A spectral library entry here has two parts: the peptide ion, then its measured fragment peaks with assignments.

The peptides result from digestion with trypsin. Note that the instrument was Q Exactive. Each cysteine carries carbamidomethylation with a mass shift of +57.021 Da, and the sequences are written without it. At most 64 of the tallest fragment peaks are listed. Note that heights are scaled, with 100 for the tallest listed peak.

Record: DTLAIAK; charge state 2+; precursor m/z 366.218
110.071 10
120.081 18
126.055 21
129.066 11
129.102 66 y1-H2O
130.086 44 y1-NH3
136.075 17
141.065 10
143.117 5
144.065 100
147.112 82 y1
153.065 4
157.133 32
159.076 4
170.059 4
170.092 7
171.076 12
171.149 20
175.118 16
183.112 10
185.128 42
185.164 11
187.144 19
189.086 60 a2
197.128 11
199.071 13 b2-H2O
199.143 7
199.180 17
201.123 17 y2-NH3
215.138 11
217.081 23 b2
218.149 86 y2
229.117 3
232.136 4
243.133 8
249.134 6
253.190 3
254.148 12
256.164 4 internal-AIA
259.091 7
260.196 20
272.158 3
284.159 5
286.142 3
288.202 10
298.211 13 internal-LAI
312.153 10 b3-H2O
317.174 8
317.217 7
331.234 30 y3
371.227 7
372.174 7
399.269 20
402.270 46 y4
442.612 2
500.268 3
504.275 18
515.351 30 y5
518.285 3
531.349 8
545.314 7
617.358 10
631.361 3
660.355 3
Confidence in the match: 98%

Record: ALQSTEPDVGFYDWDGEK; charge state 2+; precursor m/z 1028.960
101.069 88 immonium Q
112.051 100
113.361 10
121.319 12
125.947 10
129.102 19 y1-H2O
136.075 13 immonium Y
147.113 15 y1
157.133 58 a2
185.128 35 b2
198.087 18
199.070 10
213.086 23
242.151 11
272.124 12 internal-DVG
281.123 36
312.154 14 internal-PDV
313.185 22 b3
321.428 15
393.139 13
424.048 12
442.299 19
442.361 16
446.955 12
448.203 16 y4
465.243 14
488.249 16
556.307 13
634.276 25 y5
749.304 15 y6
912.361 16 y7
1116.448 14 y9
1117.467 15
1148.861 15
1427.594 52 y12
1428.615 24
Confidence in the match: 99%

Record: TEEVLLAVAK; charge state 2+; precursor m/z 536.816
101.070 15
102.055 17 immonium E
110.071 19
117.102 7
120.081 38
129.102 42 y1-H2O
130.086 26 y1-NH3
136.075 19
140.070 37
147.112 31 y1
159.091 6
167.055 16
170.044 4
171.113 10
173.128 15
175.118 7
183.112 8
183.149 5
185.092 20
185.164 5
187.107 4
187.143 4
197.129 7
199.180 5
201.123 15 y2-NH3
203.102 100 a2
211.108 4
213.086 5 b2-H2O
215.138 5
218.150 26 y2
227.175 8
228.134 8
229.117 15
231.097 69 b2
240.096 4
240.131 6
284.196 5 internal-LAV
298.213 11 internal-LLA
299.061 67
317.217 14 y3
324.190 8 internal-EVL-H2O
326.242 4 internal-VLL
335.124 24
342.201 16 internal-EVL
344.975 9
360.140 19 b3
383.262 4
387.305 4
388.253 23 y4
397.280 7 internal-VLLA
415.036 4
428.583 5
437.275 4
442.342 16
455.285 6 internal-EVLL
477.179 6
501.335 14 y5
526.321 13
571.228 4
584.329 5
614.421 19 y6
812.742 5
842.530 19 y8
846.463 7
Confidence in the match: 99%

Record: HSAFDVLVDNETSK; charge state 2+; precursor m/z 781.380
110.066 100
112.010 17
115.571 5
116.317 5
120.082 10 immonium F
129.102 11 y1-H2O
130.086 9 y1-NH3
136.076 23
147.113 26 y1
152.081 18
156.077 5
174.897 5
179.093 5
188.848 6
197.105 7 a2
204.120 5
207.090 6 b2-H2O
216.135 6 y2-H2O
225.098 71 b2
234.144 15 y2
248.114 14
296.137 6 b3
335.192 18 y3
421.172 7 internal-SAFD
431.694 7
433.212 6
558.231 12 b5
578.272 10 y5
639.287 9 b6-H2O
657.299 7 b6
677.787 5
792.364 9 y7
851.424 6
905.459 8 y8
1399.153 8
Confidence in the match: 99%

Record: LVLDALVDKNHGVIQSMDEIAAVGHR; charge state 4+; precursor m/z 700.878
201.124 9
204.134 5
213.160 28 b2
229.119 7 internal-LD
245.077 5 internal-DE
251.103 29
279.098 26
300.120 7
300.156 26 internal-LDA
328.187 4 internal-VLD
330.166 5
369.200 33 y3
375.207 5
378.165 8
399.225 7 internal-VLDA
413.241 9 internal-LDAL
468.268 27 y4
502.263 5
512.310 13 b5
539.306 60 y5
610.343 100 y6
625.394 5 b6
651.321 6
676.370 5
693.392 6
710.419 5
723.427 27 y7
730.374 8
732.355 4
764.405 6
822.437 5
823.439 18
834.459 5 y8-H2O
843.462 12 b16-NH3 2+
847.381 9
852.473 21 y8
863.470 6
888.484 5
933.466 6
934.472 11
951.501 10
960.470 10
967.498 35 y9
990.527 25
1022.534 23
1063.556 6
1073.548 6
1098.537 13 y10
1122.605 5
1162.621 15
1185.569 34 y11
1202.593 4
1275.698 10 b12
1313.632 11 y12
1374.772 5 b13
1453.676 5
1557.173 4
1566.751 6
1719.843 4
1736.867 20
1949.017 31 b18
2078.056 34 b19
2177.099 6
3111.900 5
Confidence in the match: 99%